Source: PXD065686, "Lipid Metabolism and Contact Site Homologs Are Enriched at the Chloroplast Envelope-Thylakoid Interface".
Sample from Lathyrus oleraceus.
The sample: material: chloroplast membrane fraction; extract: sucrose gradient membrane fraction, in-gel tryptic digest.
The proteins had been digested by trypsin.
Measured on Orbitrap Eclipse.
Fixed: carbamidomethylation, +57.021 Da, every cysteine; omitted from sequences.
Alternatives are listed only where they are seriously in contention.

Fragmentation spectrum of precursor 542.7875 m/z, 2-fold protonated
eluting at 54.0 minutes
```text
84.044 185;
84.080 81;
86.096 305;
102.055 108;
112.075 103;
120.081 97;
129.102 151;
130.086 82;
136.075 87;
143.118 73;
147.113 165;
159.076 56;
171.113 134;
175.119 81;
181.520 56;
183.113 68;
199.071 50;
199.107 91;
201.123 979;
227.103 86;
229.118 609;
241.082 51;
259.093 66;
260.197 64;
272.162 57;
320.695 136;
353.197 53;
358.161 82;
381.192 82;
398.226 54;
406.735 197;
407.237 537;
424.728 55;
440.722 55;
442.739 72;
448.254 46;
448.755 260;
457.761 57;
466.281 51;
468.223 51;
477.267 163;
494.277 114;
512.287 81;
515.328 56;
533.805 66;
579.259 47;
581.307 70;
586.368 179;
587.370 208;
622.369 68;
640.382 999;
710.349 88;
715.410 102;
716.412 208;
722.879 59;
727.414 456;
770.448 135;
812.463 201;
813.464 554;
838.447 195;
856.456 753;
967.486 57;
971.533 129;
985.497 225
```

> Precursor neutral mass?
Taking the proton mass 1.00728 off the m/z and then multiplying by 2 gives 1083.560 Da.

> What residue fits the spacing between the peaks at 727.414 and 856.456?
With a residue mass of 129.043, glutamate (E) matches the gap of 129.042.

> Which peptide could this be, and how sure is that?
1) VEESPPWIK (prob. 99%)

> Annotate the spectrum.
  84.044 Imm-E-H2O
  84.080 Imm-K-NH3
  86.096 Imm-L/I
  102.055 Imm-E
  129.102 y1-H2O
  130.086 y1-NH3
  147.113 y1
  201.123 a2
  229.118 b2
  241.082 int(EE-H2O)
  259.093 int(EE)
  260.197 y2
  320.695 y5²⁺
  358.161 b3
  381.192 int(PPW)
  468.223 int(SPPW)
  494.277 int(PPWI)
  640.382 y5
  727.414 y6
  838.447 y7-H2O
  856.456 y7
  967.486 y8-H2O
  985.497 y8
Likely co-fragmented peptide: IGTPEALNLR [z=2] - b2 171.113, y1 175.119, b3 272.162, y4 515.328, y5 586.368, y6 715.410, y7 812.463